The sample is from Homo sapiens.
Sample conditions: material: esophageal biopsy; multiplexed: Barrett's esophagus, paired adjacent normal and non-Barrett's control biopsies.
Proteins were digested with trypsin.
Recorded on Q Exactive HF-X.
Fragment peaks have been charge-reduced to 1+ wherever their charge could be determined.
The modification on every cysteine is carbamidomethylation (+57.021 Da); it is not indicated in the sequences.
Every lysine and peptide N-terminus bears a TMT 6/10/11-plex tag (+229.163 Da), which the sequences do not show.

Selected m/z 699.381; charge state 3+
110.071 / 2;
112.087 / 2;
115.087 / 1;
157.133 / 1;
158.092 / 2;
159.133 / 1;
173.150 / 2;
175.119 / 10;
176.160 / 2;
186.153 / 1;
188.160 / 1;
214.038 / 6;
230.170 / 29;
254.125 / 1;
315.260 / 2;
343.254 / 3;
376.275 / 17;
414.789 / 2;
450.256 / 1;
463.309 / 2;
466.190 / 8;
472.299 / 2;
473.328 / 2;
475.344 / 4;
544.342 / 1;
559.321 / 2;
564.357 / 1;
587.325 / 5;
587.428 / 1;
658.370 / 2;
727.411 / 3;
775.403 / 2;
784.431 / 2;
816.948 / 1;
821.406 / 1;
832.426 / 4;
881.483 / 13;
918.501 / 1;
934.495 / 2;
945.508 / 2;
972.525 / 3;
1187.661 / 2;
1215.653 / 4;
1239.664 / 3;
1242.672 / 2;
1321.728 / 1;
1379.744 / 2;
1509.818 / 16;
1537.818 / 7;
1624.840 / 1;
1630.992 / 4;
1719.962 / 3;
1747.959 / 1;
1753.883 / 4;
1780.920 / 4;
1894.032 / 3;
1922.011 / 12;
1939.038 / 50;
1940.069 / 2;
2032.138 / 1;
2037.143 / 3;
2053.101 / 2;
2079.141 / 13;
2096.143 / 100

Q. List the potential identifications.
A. IEDSTGLNRPGPAPLSSR
Conf.: firm, 99%

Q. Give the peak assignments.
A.
immonium R-NH3 112.09
y1-NH3+ 158.09
y1+ 175.12
whole tag 230.17
a1+ 315.26
b1+ 343.25
b2+ 472.30
y5+ 559.32
b3+ 587.33
y7+ 727.41
b5+ 775.40
y8+ 784.43
b6+ 832.43
y9+ 881.48
b7+ 945.51
a9+ 1187.66
b9+ 1215.65
y13+ 1321.73
y15+ 1509.82
b13+ 1537.82
y16+ 1624.84
a15+ 1719.96
b15+ 1747.96
y17+ 1753.88
a17+ 1894.03
b17+ 1922.01
p+ 2096.14

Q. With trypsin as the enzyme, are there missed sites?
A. No, none.